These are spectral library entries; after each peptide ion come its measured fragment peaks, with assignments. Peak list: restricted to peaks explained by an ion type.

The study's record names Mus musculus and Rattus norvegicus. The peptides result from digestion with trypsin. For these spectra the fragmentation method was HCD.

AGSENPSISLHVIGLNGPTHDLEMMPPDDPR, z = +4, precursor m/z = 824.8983
101.0714,2 "a2"
104.0529,7 "imm. M"
110.0712,5 "imm. H"
129.0652,4 "b2"
175.1184,6 "y1"
189.0857,3 "int. SE-CO"
198.0870,5 "b3-H2O"
199.0701,3 "int. SE-H2O"
216.0982,5 "b3"
217.0805,4 "int. SE"
226.0818,2 "int. EN-H2O"
244.0914,3 "int. EN"
272.1711,100 "y2"
274.1008,2 "int. GSE"
299.1328,2 "int. NPS"
313.1130,2 "int. SEN-H2O"
317.1437,2 "a4"
327.1296,6 "b4-H2O"
328.1123,2 "int. PDD"
331.1226,3 "int. SEN"
338.1797,2 "int. SLH"
345.1369,2 "b4"
348.6682,4 "y6^2"
387.1951,2 "y3"
425.1652,25 "int. PPDD"
441.1694,4 "b5-H2O"
442.1569,3 "b5-NH3"
459.1790,3 "b5"
599.2753,4 "y5"
635.3445,3 "int. PSISLH"
679.2985,2 "y6-NH3"
696.3286,21 "y6"
827.3670,4 "y7"
946.7894,4 "y26^3"
947.1277,7 "y26^3 M+1"
958.4124,4 "y8"
984.7968,3 "y27^3"
996.4480,2 "y18^2"
996.9388,3 "y18^2 M+1"
1052.9778,3 "y19^2"
1087.4537,2 "y9"
1102.5199,2 "y20^2"
1161.5743,2 "b23-NH3^2"
1162.0574,2 "y21-H2O^2"
1170.0659,4 "b23^2"
1200.5397,2 "y10"
1227.0941,2 "b24-NH3^2"
1235.5975,3 "b24^2"
1315.5576,2 "y11"
Confidence: confident, 99%

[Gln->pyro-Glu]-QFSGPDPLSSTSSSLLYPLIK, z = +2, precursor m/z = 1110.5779
101.0709,4 "imm. Q"
120.0809,11 "imm. F"
129.1021,9 "y1-H2O"
130.0861,5 "y1-NH3"
136.0753,9 "imm. Y"
147.1127,10 "y1"
183.1491,19 "int. PL-CO"
201.1225,3 "int. LS"
211.1435,19 "int. PL"
213.0870,14 "int. PD"
260.1951,15 "y2"
270.1093,17 "int. GPD"
298.1762,10 "int. PLS"
324.2279,6 "int. PLI"
357.1387,17 "int. SGPD"
373.2795,4 "y3"
374.2070,4 "int. LYP"
385.1490,7 "b4-H2O"
403.1594,8 "b4"
470.3326,100 "y4"
597.2258,17 "b6-H2O"
615.2333,15 "b6"
633.3943,28 "y5"
712.2930,7 "b7"
746.4824,7 "y6"
803.4547,5 "y15^2"
825.3735,38 "b8"
912.4022,12 "b9"
946.5955,6 "y8"
1033.6191,6 "y9"
1120.6571,8 "y10"
1221.6930,11 "y11"
1308.7332,13 "y12"
1395.7708,29 "y13"
1605.9065,13 "y15"
Confidence: confident, 99%

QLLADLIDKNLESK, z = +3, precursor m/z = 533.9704
101.0710,22 "a1"
102.0551,12 "imm. E"
129.1021,100 "y1-H2O"
130.0858,26 "y1-NH3"
147.1127,51 "y1"
157.1330,22 "int. LA-CO"
185.1277,23 "int. LA"
187.0706,8 "int. AD"
199.1800,31 "int. LL-CO"
201.1226,36 "int. DL-CO"
214.1546,53 "a2"
216.1331,15 "y2-H2O"
224.1391,26 "b2-H2O"
225.1214,15 "b2-NH3"
227.1735,11 "int. LL"
228.1329,10 "int. NL"
229.1176,26 "int. DL"
234.1444,94 "y2"
242.1496,19 "b2"
244.1283,13 "int. DK"
300.1553,73 "int. LAD"
337.2218,8 "b3-H2O"
338.2060,23 "b3-NH3"
345.1772,7 "y3-H2O"
359.7073,13 "y6^2"
363.1881,12 "y3"
408.2604,10 "b4-H2O"
413.2384,18 "int. LLAD"
417.2193,17 "y7^2"
417.7156,8 "y7^2 M+1"
473.7657,30 "y8^2"
476.2729,33 "y4"
523.2864,90 "b5-H2O"
527.9630,42 "precursor-H2O^3"
530.3090,31 "y9^2"
572.3036,9 "y5-H2O"
573.2896,10 "y5-NH3"
587.8203,33 "y10^2"
590.3088,55 "y5"
614.8212,7 "y11-NH3^2"
623.3366,93 "y11^2"
636.3693,47 "b6-H2O"
679.8819,43 "y12^2"
718.4095,33 "y6"
749.4540,11 "b7-H2O"
815.4174,12 "y7-H2O"
816.4089,10 "y7-NH3"
833.4357,96 "y7"
929.4910,7 "y8-NH3"
946.5175,39 "y8"
1059.6066,7 "y9"
Confidence: confident, 99%